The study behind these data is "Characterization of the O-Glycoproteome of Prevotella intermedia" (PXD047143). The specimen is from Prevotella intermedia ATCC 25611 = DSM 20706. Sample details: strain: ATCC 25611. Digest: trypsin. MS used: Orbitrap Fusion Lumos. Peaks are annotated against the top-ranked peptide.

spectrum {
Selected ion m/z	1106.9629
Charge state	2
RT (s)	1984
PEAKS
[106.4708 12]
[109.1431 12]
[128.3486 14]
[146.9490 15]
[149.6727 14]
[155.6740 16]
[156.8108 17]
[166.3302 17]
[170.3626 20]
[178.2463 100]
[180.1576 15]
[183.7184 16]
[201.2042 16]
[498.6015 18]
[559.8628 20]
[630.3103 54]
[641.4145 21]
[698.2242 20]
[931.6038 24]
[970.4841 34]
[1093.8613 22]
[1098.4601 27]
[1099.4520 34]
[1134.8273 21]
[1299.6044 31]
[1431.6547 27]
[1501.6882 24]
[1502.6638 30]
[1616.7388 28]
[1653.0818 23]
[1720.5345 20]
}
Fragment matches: 970.4841 y8+ | 1299.6044 y11+ | 1501.6882 y13+ | 1098.4601 p-NH3++
Shortlist:
1. C[Carbamidomethyl]ENGHNAMDVDLSTTETYR	weak